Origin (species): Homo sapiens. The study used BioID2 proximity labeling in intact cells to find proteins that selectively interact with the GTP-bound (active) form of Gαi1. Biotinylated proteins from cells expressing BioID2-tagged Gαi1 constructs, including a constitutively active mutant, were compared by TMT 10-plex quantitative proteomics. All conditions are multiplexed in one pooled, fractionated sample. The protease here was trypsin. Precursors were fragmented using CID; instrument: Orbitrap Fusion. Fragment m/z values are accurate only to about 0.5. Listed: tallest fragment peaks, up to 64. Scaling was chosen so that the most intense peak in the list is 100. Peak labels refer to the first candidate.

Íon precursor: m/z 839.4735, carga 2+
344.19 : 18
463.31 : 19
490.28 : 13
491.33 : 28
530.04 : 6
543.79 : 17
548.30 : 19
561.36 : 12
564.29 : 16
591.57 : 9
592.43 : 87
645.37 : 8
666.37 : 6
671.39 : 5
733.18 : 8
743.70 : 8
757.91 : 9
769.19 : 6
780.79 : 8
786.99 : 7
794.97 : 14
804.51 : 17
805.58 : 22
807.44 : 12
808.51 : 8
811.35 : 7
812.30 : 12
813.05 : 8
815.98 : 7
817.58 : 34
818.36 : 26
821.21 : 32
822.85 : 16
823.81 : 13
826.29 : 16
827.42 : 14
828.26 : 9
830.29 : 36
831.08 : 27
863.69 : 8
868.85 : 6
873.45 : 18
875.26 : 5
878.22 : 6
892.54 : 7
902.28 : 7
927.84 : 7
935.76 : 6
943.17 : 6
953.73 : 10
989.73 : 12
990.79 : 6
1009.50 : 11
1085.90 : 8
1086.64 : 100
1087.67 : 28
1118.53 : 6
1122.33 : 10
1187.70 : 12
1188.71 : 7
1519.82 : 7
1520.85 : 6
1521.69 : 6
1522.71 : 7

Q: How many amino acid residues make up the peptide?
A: Number of residues: 11.

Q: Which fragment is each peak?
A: {"y2 +NK(tmt)": 490.28, "y3 +A": 561.36, "y5 +PF": 805.58, "y6 +S": 892.54, "y7 +P": 989.73, "y8 +P": 1086.64, "y8^2+": 543.79, "y9 +T": 1187.70, "b1 +(tmt)-N": 344.19, "b2 +F": 491.33, "b3 +T": 592.43, "b6 +PPS": 873.45, "b4-18": 671.39, "a2": 463.31, "a3": 564.29, "prec-18^2+": 830.29, "y7 iso1": 990.79, "y8 iso1": 1087.67}

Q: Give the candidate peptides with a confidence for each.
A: (tmt)-NFTPPSPFANK(tmt) (prob. 0.99)

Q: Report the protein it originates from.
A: Ubinuclein-1 (UBN1, Q9NPG3), residues 816 to 826.

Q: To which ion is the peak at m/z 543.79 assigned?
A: You are looking at y8^2+ at m/z 543.79, which corresponds to the last 8 residues (PPSPFANK), charge 2+.

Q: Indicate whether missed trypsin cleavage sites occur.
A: No.